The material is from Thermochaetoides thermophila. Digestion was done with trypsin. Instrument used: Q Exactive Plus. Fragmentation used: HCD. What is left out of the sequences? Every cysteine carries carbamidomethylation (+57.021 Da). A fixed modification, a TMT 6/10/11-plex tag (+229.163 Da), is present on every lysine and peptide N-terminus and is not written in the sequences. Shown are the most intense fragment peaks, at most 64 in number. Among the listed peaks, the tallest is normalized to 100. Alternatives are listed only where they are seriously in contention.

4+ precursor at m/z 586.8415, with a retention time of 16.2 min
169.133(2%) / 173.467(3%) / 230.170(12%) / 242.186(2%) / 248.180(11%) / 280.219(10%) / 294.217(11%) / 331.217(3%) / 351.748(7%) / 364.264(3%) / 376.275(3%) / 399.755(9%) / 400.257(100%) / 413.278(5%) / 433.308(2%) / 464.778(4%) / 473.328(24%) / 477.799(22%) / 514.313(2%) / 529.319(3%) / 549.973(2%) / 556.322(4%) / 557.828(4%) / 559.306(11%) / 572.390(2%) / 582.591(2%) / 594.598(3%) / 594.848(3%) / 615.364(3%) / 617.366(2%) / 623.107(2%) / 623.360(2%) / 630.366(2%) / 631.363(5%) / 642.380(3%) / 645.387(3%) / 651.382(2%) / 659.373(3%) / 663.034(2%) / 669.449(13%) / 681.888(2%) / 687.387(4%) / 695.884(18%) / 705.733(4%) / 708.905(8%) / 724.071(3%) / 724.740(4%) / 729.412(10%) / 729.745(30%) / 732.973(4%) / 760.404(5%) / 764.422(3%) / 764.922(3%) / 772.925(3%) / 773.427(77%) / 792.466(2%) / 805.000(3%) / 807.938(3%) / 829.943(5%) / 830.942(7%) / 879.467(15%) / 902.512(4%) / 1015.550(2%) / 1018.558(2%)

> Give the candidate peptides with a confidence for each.
KPN[Deamidated]EVSFEERPVPK - 0.99

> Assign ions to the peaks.
- 230.170: tag ion
- 294.217: b1++
- 376.275: y1+
- 400.257: b3++
- 413.278: y5++
- 464.778: b4++
- 473.328: y2+
- 477.799: y6++
- 514.313: b5++
- 557.828: b6++
- 559.306: b10+++
- 582.591: precursor-NH3++++
- 631.363: b7++
- 659.373: y9++
- 669.449: y4+
- 695.884: b8++
- 708.905: y10++
- 760.404: b9++
- 764.422: y11-H2O++
- 764.922: y11-H2O++ 13C
- 773.427: y11++
- 829.943: b10-NH3++
- 830.942: y12++
- 879.467: y13++

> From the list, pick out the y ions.
y1, y2, y4, y5, y6, y9, y10, y11, y12 and y13.

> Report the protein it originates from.
L-arabinitol 4-dehydrogenase (CTHT_0073860, G0SHY8, Chaetomium thermophilum), residues 14 to 27.